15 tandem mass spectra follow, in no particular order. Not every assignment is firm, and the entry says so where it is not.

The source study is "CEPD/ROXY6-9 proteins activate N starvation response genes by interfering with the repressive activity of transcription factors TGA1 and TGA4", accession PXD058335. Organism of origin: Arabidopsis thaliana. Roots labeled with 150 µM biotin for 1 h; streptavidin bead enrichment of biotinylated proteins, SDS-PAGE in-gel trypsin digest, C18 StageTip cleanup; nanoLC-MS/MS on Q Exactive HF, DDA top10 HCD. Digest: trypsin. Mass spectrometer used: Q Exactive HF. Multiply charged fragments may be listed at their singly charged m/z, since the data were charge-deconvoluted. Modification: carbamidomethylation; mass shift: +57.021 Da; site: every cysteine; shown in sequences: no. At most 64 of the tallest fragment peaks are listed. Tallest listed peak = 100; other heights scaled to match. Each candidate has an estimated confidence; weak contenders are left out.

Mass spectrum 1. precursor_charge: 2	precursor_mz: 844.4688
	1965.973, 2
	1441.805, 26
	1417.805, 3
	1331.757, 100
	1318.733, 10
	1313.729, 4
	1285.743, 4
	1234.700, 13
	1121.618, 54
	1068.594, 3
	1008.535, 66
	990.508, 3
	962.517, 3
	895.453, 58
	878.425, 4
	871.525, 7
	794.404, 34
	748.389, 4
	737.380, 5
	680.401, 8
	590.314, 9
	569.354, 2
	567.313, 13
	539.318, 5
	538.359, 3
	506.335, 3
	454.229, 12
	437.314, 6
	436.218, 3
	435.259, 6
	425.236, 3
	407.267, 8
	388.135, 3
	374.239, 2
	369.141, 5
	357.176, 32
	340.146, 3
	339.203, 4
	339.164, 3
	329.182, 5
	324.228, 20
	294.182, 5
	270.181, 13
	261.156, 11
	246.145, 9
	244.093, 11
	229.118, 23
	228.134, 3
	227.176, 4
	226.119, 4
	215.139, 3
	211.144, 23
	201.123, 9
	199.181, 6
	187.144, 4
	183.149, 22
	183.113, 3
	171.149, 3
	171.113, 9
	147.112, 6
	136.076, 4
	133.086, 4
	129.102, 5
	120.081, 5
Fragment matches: 1331.757 = y12; 1008.535 = y9; 895.453 = y8; 1121.618 = y10; 794.404 = y7; 357.176 = b3; 1441.805 = y13-H2O; 229.118 = b2; 211.144 = internal PI; 183.149 = internal PI-CO; 324.228 = internal PII; 1234.700 = y11; 567.313 = b5; 454.229 = b4; 261.156 = y2; 244.093 = internal DQ; 201.123 = a2; 590.314 = y5; 680.401 = b6; 437.314 = internal PIIL; 147.112 = y1; 199.181 = internal II-CO; 129.102 = y1-H2O; 737.380 = y6; 539.318 = a5; 329.182 = a3; 120.081 = imm. F; 226.119 = internal QP; 339.203 = internal QPI; 227.176 = internal II; 187.144 = internal LT-CO; 878.425 = y8-NH3; 339.164 = b3-H2O; 228.134 = internal LN; 538.359 = internal PIILT; 215.139 = internal LT; 436.218 = b4-H2O; 340.146 = b3-NH3; 374.239 = y3
Best candidate: LDQPIILTGFS[Formyl]TLNK - 0.55; LDQPIILTGFST[Formyl]LNK - 0.35
Too few site-determining ions to place the modification firmly.
Neutral mass: 1686.923 Da

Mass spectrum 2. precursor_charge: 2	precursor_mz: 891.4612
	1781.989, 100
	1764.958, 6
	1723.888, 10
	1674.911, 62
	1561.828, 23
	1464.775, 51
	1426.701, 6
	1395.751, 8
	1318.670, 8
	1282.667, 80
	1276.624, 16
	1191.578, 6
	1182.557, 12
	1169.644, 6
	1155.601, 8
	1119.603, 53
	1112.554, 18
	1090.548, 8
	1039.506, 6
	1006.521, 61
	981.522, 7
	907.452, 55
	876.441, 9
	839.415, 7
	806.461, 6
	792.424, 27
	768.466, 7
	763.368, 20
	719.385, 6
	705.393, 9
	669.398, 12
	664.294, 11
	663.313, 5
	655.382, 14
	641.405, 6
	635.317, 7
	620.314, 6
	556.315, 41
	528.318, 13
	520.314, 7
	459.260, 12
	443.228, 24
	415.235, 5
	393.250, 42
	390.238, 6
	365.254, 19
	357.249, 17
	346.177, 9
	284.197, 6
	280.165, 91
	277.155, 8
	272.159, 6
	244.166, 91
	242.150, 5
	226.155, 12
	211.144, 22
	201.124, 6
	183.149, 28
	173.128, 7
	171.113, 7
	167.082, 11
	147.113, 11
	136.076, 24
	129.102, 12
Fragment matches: 244.166 = y2; 1282.667 = y12; 1006.521 = y10; 907.452 = y9; 1119.603 = y11; 792.424 = y8; 136.076 = imm. Y; 357.249 = y3; 226.155 = y2-H2O; 129.102 = y1-H2O; 147.113 = y1; 705.393 = y7; 1395.751 = y13; 635.317 = a5; 520.314 = y4; 1191.578 = b11; 390.238 = internal IYL; 663.313 = b5
Best candidate: LP[Oxidation]CIYLVDSGGAYLPK - 0.70
Neutral mass: 1780.908 Da

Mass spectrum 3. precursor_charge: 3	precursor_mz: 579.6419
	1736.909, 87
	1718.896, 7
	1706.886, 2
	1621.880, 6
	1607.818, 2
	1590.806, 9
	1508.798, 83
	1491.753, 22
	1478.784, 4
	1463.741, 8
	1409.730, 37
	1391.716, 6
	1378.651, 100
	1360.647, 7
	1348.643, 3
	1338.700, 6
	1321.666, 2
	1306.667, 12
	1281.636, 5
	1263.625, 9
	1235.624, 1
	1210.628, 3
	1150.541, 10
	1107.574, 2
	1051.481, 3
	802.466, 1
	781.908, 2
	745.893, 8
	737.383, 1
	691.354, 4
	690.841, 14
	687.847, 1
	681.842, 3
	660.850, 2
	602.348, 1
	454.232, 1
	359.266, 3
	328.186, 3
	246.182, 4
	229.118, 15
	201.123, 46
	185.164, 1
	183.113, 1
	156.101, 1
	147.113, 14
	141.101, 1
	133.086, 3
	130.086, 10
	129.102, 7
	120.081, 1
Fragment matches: none
Best candidate: no reliable match
Neutral mass: 1735.904 Da

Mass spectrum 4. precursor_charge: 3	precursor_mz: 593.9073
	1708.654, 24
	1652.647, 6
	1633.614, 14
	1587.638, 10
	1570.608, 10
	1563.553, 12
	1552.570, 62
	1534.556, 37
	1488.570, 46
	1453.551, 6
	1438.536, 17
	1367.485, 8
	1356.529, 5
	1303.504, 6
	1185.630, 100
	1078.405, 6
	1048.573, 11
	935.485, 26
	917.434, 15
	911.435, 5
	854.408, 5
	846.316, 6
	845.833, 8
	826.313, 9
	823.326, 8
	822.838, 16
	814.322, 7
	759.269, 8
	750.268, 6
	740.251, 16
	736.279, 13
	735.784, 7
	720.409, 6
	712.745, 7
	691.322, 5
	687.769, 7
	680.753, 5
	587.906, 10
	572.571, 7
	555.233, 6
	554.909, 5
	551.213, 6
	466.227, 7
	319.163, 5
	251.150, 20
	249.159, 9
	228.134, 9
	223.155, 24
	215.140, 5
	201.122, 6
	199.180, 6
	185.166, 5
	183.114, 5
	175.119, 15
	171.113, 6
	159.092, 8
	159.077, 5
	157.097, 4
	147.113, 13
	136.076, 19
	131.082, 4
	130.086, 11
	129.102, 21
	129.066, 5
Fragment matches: 1552.570 = y13; 1534.556 = y13-H2O; 1708.654 = y15; 129.102 = y1-H2O; 1438.536 = y12; 740.251 = b8; 1633.614 = b15; 147.113 = y1; 130.086 = y1-NH3; 1587.638 = y14-CH4SO; 587.906 = prec-H2O+++; 228.134 = b3; 826.313 = y14++; 845.833 = y15-H2O++; 1367.485 = y11; 159.092 = imm. W; 572.571 = prec-CH4SO+++; 1303.504 = y11-CH4SO; 846.316 = y15-NH3++; 129.066 = b2; 131.082 = y2++
Best candidate: AGVNASSDWVM[Oxidation]ESMNK with a potassium ion in place of a proton (+37.956 Da) (unlocalised) - 0.60; AGVNASSDWVMESM[Oxidation]NK + a potassium ion in place of a proton (+37.956 Da) (site open) - 0.25
Too few site-determining ions to place the modification firmly.
Neutral mass: 1778.700 Da

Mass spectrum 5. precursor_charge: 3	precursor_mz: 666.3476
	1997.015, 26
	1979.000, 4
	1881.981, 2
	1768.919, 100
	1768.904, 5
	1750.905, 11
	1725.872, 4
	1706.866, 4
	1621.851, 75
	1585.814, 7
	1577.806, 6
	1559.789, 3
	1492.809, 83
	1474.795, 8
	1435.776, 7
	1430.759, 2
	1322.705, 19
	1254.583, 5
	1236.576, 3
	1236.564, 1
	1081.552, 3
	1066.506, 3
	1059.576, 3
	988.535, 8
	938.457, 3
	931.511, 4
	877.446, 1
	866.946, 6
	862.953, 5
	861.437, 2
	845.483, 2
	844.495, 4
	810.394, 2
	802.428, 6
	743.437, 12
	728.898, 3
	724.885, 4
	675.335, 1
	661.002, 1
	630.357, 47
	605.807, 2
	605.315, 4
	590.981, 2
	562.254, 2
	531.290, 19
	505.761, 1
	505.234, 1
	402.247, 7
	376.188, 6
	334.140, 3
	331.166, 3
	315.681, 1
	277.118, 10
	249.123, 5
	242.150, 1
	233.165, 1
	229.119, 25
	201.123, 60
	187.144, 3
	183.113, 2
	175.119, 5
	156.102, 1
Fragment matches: none
Best candidate: none found
Neutral mass: 1996.021 Da

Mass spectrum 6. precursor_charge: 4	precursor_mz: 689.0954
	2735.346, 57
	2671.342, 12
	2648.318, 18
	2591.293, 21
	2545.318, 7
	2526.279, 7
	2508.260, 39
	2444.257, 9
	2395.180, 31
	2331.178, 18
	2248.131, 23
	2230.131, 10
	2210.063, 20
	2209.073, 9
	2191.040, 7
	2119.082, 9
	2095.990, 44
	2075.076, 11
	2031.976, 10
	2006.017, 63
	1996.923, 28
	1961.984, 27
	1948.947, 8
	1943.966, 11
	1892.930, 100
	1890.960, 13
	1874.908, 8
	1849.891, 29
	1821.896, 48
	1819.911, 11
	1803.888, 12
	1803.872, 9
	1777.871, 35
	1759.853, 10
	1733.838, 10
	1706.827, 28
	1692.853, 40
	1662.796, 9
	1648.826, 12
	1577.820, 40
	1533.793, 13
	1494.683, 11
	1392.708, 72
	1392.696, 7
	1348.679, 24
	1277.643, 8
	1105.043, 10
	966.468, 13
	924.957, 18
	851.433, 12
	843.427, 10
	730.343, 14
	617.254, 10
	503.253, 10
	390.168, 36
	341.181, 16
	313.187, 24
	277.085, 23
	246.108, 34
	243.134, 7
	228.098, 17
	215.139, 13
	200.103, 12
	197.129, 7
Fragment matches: 1892.930 = y18; 1392.708 = y13; 2006.017 = y19; 1821.896 = y17; 1692.853 = y16; 1577.820 = y15; 2508.260 = y23; 390.168 = internal IM[Oxidation]E; 246.108 = b3; 2395.180 = y22; 2248.131 = y21; 277.085 = internal M[Oxidation]E; 2591.293 = y24-H2O; 2331.178 = y22-CH4SO; 2648.318 = y25-H2O; 228.098 = b3-H2O; 341.181 = b4-H2O; 730.343 = b7-H2O; 215.139 = internal TI; 1803.888 = y17-H2O; 617.254 = b6-H2O; 2230.131 = y21-H2O; 503.253 = internal IM[Oxidation]EL; 843.427 = b8-H2O; 2119.082 = y20; 2444.257 = y23-CH4SO; 1277.643 = y12-H2O; 1874.908 = y18-H2O; 197.129 = internal PV; 243.134 = internal EL; 2545.318 = y24-CH4SO
Best candidate: SGTIM[Oxidation]ELLAEDGKPVSVDTPLFVIAP and a calcium ion in place of two protons (+37.947 Da), position not fixed by the fragments - 0.40
Neutral mass: 2752.352 Da

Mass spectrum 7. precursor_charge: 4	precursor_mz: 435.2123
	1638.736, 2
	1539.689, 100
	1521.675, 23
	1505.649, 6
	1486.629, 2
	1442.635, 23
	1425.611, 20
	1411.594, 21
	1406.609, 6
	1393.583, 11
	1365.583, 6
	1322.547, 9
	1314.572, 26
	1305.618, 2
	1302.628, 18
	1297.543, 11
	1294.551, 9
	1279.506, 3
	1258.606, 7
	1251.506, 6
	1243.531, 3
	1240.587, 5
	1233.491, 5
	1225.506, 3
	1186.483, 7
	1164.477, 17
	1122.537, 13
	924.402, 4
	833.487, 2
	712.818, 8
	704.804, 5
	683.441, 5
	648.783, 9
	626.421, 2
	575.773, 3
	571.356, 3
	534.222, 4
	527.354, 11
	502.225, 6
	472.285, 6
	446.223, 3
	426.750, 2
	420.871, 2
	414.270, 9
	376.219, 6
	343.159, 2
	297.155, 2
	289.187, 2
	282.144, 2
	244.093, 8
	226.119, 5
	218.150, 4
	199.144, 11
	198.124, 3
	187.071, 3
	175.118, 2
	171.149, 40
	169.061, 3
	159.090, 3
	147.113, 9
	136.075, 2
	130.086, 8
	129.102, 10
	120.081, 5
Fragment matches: 1539.689 = y14; 171.149 = a2; 1314.572 = y12; 1442.635 = y13; 1521.675 = y14-H2O; 1425.611 = y13-NH3; 1297.543 = y12-NH3; 199.144 = b2; 129.102 = y1-H2O; 648.783 = y12-H2O++; 147.113 = y1; 712.818 = y13-H2O++; 130.086 = y1-NH3; 376.219 = y4; 226.119 = internal PQ; 120.081 = imm. F; 218.150 = y2; 1243.531 = y11; 198.124 = internal PQ-CO; 159.090 = imm. W; 289.187 = y3; 297.155 = internal PQA
Best candidate: VVPQAGQVWFPDSAAK with a calcium ion in place of two protons (+37.947 Da); the site is not settled - 0.90
Neutral mass: 1736.820 Da

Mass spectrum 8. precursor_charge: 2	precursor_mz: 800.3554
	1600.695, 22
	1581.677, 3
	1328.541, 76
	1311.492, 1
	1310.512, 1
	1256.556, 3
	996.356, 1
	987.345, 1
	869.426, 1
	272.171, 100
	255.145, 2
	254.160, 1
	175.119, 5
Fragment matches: 272.171 = y2; 1328.541 = b11; 175.119 = y1; 255.145 = y2-NH3; 254.160 = y2-H2O; 1310.512 = b11-H2O; 1311.492 = b11-NH3
Best candidate: IVEYVPENSCDPR and a sodium ion in place of a proton (+21.982 Da), position not fixed by the fragments - 0.30
Neutral mass: 1598.696 Da

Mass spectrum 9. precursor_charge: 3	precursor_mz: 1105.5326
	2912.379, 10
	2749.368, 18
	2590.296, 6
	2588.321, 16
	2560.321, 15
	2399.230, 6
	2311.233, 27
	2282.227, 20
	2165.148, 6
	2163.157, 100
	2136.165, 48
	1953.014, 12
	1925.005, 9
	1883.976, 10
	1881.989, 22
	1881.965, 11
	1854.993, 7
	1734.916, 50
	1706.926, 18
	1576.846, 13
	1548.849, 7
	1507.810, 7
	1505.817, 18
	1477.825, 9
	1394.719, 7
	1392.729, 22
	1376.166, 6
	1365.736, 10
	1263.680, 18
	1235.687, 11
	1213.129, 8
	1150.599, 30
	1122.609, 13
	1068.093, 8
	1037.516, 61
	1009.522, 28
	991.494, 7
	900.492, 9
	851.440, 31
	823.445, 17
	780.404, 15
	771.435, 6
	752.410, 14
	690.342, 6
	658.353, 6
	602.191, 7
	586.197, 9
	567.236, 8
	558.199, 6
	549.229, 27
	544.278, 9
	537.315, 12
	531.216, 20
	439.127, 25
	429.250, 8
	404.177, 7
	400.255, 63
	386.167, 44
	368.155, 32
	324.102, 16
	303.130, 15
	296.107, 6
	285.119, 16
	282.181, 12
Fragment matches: 2163.157 = y20; 400.255 = y4; 1037.516 = y9; 1734.916 = y16; 386.167 = b4-H2O; 851.440 = y8; 1150.599 = y10; 549.229 = b5-H2O; 439.127 = internal CYD; 1881.989 = y17; 1392.729 = y12; 1263.680 = y11; 1505.817 = y13; 2588.321 = y23; 285.119 = b3-H2O; 324.102 = internal YC; 780.404 = y7; 303.130 = b3; 1576.846 = y14; 537.315 = y5; 282.181 = internal PLA; 1953.014 = y18; 586.197 = internal CYDF; 1213.129 = y22++; 429.250 = internal FPLA; 567.236 = b5; 404.177 = b4; 602.191 = internal YCYD; 296.107 = internal YC-CO
Best candidate: SNTTYCYDFPLAFGTALELLWAS[Formyl]QHPGVK - 0.85
Calculated mass: 3313.5754 Da; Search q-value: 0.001; Neutral mass: 3313.576 Da

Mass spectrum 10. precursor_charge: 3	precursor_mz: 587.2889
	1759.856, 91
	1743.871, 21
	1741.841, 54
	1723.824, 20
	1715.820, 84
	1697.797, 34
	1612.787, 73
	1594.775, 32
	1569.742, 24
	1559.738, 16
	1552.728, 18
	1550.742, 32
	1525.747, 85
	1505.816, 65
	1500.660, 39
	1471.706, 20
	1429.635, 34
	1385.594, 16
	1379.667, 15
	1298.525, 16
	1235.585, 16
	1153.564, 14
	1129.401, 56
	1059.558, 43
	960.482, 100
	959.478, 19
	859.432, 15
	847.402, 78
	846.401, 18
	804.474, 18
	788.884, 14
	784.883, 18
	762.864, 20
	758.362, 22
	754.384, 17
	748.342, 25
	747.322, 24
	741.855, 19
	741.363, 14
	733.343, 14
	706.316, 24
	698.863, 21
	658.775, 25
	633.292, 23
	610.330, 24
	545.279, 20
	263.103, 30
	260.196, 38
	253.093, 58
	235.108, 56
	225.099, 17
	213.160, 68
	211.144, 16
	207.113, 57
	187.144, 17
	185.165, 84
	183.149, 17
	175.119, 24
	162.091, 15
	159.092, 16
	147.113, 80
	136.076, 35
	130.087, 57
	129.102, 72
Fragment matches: 1759.856 = prec; 1525.747 = y13; 147.113 = y1; 1612.787 = y14; 129.102 = y1-H2O; 207.113 = a2; 130.087 = y1-NH3; 235.108 = b2; 1500.660 = b13; 260.196 = y2; 136.076 = imm. Y; 1429.635 = b12; 1594.775 = y14-H2O; 658.775 = b11++; 706.316 = b12-H2O++; 545.279 = b5-H2O; 959.478 = y8; 754.384 = y13-H2O++; 1298.525 = b11-H2O
Best candidate: FSTLNHTNYSELALK, carrying a sodium ion in place of a proton (+21.982 Da) at an undetermined site - 0.90
Neutral mass: 1758.845 Da

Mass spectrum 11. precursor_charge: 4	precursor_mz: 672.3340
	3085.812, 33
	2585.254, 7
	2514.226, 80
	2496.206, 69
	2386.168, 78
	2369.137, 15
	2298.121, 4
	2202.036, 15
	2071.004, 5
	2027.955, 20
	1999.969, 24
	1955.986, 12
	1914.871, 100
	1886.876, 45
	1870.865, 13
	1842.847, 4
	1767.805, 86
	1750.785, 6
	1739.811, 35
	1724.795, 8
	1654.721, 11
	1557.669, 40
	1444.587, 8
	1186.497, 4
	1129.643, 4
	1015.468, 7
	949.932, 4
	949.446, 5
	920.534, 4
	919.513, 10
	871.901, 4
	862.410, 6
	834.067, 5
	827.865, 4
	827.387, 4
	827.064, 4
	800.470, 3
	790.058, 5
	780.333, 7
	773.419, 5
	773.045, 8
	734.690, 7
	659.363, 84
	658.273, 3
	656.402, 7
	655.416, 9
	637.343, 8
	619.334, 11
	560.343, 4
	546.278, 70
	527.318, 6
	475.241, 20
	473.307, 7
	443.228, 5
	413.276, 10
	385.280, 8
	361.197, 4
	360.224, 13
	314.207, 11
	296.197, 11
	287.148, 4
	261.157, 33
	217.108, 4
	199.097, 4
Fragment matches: 1914.871 = b16; 1767.805 = b15; 659.363 = y5; 2514.226 = y20; 2386.168 = y19; 546.278 = y4; 2496.206 = y20-H2O; 1886.876 = a16; 1557.669 = b13; 1739.811 = a15; 1999.969 = a17; 2027.955 = b17; 475.241 = y3; 2369.137 = y19-NH3; 2202.036 = y17; 1955.986 = y15; 1654.721 = b14; 919.513 = y7; 655.416 = internal PLFILA; 1444.587 = b12; 734.690 = y17+++; 2585.254 = y21; 1750.785 = b15-NH3; 2071.004 = y16; 827.865 = b14++; 361.197 = y2; 2298.121 = y18-NH3; 1129.643 = y9; 658.273 = b11++
Best candidate: TAQALMDFNREELPLFILANWR + a calcium ion in place of two protons (+37.947 Da) (site open) - 0.90
Neutral mass: 2685.307 Da

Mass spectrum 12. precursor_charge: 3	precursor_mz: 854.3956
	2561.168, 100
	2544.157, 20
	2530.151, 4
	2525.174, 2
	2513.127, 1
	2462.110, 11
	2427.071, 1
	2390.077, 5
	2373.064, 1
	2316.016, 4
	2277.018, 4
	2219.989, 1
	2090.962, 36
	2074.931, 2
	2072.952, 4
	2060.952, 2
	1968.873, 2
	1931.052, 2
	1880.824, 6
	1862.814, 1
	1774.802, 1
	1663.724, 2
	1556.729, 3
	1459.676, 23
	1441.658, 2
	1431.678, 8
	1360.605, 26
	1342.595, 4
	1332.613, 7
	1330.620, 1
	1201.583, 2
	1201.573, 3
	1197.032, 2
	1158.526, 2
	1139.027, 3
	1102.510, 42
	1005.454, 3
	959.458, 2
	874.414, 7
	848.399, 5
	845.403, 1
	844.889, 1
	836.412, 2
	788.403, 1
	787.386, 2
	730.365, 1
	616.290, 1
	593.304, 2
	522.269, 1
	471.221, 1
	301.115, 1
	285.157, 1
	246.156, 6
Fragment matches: none
Best candidate: no confident match
Neutral mass: 2560.165 Da

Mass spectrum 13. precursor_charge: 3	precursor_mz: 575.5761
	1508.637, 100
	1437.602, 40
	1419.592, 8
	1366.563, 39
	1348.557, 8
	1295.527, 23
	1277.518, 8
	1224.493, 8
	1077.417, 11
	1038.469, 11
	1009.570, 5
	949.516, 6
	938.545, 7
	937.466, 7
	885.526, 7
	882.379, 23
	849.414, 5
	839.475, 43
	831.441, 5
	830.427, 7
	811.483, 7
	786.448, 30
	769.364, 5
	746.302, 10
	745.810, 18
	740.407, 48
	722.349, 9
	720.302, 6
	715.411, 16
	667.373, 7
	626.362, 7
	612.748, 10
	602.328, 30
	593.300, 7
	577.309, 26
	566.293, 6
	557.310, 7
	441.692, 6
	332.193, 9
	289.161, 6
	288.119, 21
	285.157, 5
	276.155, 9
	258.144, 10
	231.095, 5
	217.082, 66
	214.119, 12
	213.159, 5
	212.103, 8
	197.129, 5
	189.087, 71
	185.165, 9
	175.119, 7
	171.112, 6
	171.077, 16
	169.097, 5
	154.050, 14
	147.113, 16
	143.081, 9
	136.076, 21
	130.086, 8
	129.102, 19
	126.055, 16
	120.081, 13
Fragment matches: 1508.637 = y14; 189.087 = a2; 217.082 = b2; 1437.602 = y13; 1366.563 = y12; 1295.527 = y11; 136.076 = imm. Y; 288.119 = b3; 129.102 = y1-H2O; 745.810 = y14-H2O++; 147.113 = y1; 120.081 = imm. F; 214.119 = internal AAA; 1077.417 = y9; 612.748 = y10++; 258.144 = y2-H2O; 746.302 = y14-NH3++; 143.081 = internal AA; 276.155 = y2; 130.086 = y1-NH3; 1224.493 = y10; 1419.592 = y13-H2O; 1277.518 = y11-H2O; 1348.557 = y12-H2O; 769.364 = y6; 285.157 = internal AAAA
Best candidate: SEAAAAFGNDGCYLEK with a sodium ion in place of a proton (+21.982 Da); the site is not settled - 0.90
Neutral mass: 1723.706 Da

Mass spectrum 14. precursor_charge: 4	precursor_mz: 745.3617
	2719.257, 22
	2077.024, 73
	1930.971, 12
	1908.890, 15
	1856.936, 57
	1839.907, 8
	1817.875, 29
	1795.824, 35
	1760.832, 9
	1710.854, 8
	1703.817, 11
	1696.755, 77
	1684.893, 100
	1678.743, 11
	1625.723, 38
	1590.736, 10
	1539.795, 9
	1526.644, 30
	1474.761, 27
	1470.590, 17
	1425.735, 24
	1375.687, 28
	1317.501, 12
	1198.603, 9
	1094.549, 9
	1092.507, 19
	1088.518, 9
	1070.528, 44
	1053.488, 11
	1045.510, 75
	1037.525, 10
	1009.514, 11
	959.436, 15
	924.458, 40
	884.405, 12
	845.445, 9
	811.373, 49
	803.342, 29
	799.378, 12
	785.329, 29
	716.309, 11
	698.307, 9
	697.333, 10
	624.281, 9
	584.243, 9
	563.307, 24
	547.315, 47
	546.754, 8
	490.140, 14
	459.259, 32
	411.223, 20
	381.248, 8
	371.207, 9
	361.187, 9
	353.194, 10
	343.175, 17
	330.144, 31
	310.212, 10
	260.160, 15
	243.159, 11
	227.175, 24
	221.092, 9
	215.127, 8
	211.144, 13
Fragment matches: 1696.755 = b17; 2077.024 = y19; 1856.936 = y17; 1070.528 = y9; 1625.723 = b16; 1795.824 = b18; 1526.644 = b15; 803.342 = b8; 785.329 = b8-H2O; 227.175 = b2; 2719.257 = b26; 411.223 = b4-H2O; 260.160 = y2; 959.436 = b10; 1908.890 = b19; 211.144 = internal PL; 884.405 = b9-H2O; 716.309 = b7; 1678.743 = b17-H2O; 1053.488 = y9-NH3; 310.212 = internal PLV; 584.243 = internal PSFHD; 361.187 = y6-H2O++; 221.092 = internal GY; 698.307 = b7-H2O; 1839.907 = y17-NH3; 381.248 = internal PLVA
Best candidate: LLSDDGDSVGYGDPLVAVLPSFHDINIQ plus a sodium ion in place of a proton (+21.982 Da), site not determined - 0.40
Neutral mass: 2977.418 Da

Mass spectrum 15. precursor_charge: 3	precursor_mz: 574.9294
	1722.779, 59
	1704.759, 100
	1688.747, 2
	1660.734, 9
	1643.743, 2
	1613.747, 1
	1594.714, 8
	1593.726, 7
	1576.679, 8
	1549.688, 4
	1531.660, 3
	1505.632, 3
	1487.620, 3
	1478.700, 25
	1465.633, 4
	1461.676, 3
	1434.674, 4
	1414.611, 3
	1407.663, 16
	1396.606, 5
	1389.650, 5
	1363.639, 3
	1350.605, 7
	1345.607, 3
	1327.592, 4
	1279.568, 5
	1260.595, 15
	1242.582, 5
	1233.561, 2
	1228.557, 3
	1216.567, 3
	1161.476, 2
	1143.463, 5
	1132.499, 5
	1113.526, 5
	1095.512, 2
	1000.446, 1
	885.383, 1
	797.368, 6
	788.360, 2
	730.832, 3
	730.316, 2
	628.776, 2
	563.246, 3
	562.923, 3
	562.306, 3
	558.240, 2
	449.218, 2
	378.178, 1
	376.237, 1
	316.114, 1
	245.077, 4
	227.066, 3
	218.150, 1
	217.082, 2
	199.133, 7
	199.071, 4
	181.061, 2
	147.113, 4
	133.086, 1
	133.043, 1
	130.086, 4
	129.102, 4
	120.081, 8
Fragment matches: none
Best candidate: not identified
Neutral mass: 1721.766 Da